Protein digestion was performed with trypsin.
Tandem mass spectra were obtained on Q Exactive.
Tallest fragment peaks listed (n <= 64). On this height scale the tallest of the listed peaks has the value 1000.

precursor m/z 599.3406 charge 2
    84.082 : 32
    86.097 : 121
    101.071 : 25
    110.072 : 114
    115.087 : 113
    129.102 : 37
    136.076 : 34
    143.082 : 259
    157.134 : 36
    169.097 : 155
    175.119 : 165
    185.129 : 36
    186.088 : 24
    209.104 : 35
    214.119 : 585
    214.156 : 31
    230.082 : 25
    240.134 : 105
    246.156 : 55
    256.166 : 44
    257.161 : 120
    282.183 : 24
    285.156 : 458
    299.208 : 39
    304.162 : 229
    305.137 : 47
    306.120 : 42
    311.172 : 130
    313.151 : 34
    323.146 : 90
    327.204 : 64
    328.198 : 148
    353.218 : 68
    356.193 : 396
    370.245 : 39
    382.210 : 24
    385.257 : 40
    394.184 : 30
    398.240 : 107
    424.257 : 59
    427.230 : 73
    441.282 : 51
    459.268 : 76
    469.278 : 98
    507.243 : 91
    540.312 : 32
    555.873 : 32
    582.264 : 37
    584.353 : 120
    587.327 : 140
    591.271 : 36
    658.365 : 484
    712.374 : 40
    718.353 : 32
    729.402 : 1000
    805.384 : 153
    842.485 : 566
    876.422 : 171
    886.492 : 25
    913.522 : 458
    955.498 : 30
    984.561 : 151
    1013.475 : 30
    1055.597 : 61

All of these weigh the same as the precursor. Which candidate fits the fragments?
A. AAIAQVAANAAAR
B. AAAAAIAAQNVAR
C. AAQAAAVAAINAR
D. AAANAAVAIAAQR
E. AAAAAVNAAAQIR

Answer B: AAAAAIAAQNVAR.

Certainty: almost certain
Fragment matches: imm(L/I) = 86.10, imm(Q) = 101.07, a2 = 115.09, b2 = 143.08, internal-AI-CO = 157.13, y1 = 175.12, internal-AI = 185.13, b3 = 214.12, y2 = 246.16, internal-AAI = 256.17, a4 = 257.16, b4 = 285.16, internal-AAAI = 327.20, y3-NH3 = 328.20, b5 = 356.19, a6 = 441.28, y4 = 459.27, b6 = 469.28, b7 = 540.31, y5 = 587.33, y6 = 658.37, y7-NH3 = 712.37, y7 = 729.40, y8 = 842.49, y9 = 913.52, y10 = 984.56, y11 = 1055.60